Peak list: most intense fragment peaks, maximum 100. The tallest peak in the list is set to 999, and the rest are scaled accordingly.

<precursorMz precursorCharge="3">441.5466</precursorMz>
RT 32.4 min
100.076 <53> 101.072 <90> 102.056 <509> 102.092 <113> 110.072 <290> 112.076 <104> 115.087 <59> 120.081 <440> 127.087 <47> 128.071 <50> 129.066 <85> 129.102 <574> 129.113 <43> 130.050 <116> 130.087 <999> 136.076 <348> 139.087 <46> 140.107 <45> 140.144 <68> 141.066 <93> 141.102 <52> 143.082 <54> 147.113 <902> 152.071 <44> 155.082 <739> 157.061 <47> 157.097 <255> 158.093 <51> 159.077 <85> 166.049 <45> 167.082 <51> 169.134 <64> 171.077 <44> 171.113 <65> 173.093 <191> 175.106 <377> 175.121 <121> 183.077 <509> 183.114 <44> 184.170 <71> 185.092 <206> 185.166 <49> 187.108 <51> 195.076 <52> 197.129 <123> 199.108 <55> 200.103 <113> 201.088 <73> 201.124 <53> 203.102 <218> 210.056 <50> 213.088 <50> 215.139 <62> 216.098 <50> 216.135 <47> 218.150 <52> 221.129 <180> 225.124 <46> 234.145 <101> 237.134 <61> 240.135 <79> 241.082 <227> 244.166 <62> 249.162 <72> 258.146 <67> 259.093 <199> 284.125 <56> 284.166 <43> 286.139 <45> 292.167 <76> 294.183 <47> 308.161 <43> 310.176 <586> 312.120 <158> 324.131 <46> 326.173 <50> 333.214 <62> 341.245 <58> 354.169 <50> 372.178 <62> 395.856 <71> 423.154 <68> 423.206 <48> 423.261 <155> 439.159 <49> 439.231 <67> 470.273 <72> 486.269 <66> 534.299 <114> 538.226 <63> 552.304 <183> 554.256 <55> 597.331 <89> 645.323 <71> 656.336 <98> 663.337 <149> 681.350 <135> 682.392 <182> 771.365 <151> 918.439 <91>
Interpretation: TTTTFDGEHVSK
Match confidence: very high, 99%
Elemental formula: C56H87N15O22
Mass error: +2.2 ppm
Explained intensity: 38%
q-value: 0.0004
Source protein: Transmembrane protein (CELE_R03H10.2, Q9GYM4)
Taxon: Caenorhabditis elegans
Observed mass: 1321.618 Da
Fragment assignments: 130.087 -> y1-NH3, 147.113 -> y1, 129.102 -> y1-H2O, 102.056 -> immonium E, 120.081 -> immonium F, 175.106 -> a2, 110.072 -> immonium H, 203.102 -> b2, 185.092 -> b2-H2O, 771.365 -> y7, 234.145 -> y2, 656.336 -> y6, 918.439 -> y8, 470.273 -> y4, 333.214 -> y3, 439.159 -> int. DGEH, 216.135 -> y2-H2O, 324.131 -> int. GEH, 286.139 -> b3-H2O

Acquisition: The study covers Caenorhabditis elegans and Homo sapiens. The proteins had been digested by trypsin. Fragment spectra were generated by HCD and measured on Q Exactive HF.